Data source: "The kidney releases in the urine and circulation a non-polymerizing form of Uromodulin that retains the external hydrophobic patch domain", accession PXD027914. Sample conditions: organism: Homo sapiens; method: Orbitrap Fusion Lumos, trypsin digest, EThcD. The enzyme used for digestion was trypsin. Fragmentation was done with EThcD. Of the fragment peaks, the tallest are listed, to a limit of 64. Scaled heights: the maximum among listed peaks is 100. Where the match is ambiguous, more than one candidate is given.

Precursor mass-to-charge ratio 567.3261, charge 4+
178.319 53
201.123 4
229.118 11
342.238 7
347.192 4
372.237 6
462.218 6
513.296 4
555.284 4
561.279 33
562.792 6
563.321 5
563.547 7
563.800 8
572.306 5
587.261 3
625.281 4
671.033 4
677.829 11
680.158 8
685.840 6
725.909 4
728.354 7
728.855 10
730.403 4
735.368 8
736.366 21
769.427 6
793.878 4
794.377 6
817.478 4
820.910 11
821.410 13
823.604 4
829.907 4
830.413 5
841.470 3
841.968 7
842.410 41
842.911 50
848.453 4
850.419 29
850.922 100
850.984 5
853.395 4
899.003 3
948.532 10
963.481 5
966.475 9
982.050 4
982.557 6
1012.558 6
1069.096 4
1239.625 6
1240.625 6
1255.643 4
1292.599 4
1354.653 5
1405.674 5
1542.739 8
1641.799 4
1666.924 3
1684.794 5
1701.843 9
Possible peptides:
1. VTSALIGASRPEQIIENVGALK	90%
Modified residues: none; Formula: C99H172N28O32; Calculated mass: 2265.2692 Da; Precursor neutral mass: 2265.275 Da; Residues whose order the peaks leave open: V1-T2, A4-I6, G7-A8, R10-I15, G19-A20
Fragment annotation: 201.123: b2, 372.237: z4, 513.296: z14(3+), 725.909: z13(2+), 730.403: y7, 769.427: z14(2+), 817.478: c9, 841.470: y16(2+), 841.968: c16(2+), 899.003: c17(2+), 948.532: c18(2+), 982.050: z19(2+), 982.557: z19(2+)+i, 1012.558: c20(2+), 1069.096: c21(2+)